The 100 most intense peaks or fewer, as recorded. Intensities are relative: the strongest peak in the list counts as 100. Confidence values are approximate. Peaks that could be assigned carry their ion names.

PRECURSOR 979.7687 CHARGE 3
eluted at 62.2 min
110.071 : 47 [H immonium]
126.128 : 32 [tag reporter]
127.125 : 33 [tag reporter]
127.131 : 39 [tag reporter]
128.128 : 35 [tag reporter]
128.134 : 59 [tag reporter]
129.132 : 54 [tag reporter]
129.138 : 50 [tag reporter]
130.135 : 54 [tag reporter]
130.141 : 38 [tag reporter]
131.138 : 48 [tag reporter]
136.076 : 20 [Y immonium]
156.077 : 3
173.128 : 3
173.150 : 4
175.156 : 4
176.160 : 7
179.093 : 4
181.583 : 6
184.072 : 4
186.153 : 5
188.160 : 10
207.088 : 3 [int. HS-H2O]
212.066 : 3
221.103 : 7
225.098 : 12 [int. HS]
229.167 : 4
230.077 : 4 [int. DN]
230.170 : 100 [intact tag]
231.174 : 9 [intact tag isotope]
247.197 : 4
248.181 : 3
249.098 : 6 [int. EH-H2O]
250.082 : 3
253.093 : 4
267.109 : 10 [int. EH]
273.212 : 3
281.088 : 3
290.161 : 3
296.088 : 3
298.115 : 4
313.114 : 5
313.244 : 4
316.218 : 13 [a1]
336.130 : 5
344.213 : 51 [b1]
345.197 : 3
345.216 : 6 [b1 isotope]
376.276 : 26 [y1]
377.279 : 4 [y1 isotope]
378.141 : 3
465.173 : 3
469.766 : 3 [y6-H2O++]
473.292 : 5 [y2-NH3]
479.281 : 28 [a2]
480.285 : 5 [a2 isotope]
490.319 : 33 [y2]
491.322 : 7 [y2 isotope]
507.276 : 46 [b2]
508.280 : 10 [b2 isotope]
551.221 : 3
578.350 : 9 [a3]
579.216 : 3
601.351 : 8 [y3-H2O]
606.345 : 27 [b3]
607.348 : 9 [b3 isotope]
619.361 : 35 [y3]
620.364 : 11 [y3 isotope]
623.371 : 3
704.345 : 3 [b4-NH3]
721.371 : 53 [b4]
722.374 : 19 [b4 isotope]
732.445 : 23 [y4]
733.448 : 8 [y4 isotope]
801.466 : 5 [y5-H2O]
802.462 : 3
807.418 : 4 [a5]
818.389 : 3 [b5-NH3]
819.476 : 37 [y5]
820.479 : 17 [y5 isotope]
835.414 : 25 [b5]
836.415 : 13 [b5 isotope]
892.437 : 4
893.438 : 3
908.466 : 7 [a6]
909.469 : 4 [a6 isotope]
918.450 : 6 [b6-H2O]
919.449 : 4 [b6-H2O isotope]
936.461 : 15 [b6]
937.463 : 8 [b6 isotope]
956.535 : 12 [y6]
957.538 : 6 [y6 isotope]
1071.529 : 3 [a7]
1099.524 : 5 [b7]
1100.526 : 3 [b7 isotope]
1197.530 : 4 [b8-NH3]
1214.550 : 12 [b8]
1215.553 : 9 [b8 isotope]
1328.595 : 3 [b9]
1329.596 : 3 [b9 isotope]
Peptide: [TMT6plex]-NYVDNTYDNNS[Phospho]NEEHSIENK[TMT6plex]
Match probability: 99%
Not ruled out: -
Modified residues: a TMT 6/10/11-plex tag on the N-terminus, phosphorylation on S11 and a TMT 6/10/11-plex tag on K20
Molecular formula: C114[13C]8H184N31[15N]2O49P
Theoretical neutral mass: 2936.2867 Da
Explained intensity: 91%
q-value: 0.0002
Protein's organism: Plasmodium falciparum

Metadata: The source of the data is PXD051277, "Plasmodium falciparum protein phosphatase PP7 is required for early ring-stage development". The sample under study is from Plasmodium falciparum 3D7. Sample conditions: strain: 3D7 DiCre PP7-HA:loxP; material: schizonts (saponin-lysed parasite pellet); medium: RPMI 1640 with Albumax II in human erythrocytes; extract: SMOAC phosphopeptide enrichment, basic reversed-phase fractionation; tmt channels: vehicle (DMSO) vs rapamycin-induced PP7 disruption, 5 each; fraction: fraction 4. Digestion protease: trypsin. The measurements used Orbitrap Eclipse as the mass spectrometer and HCD for fragmentation.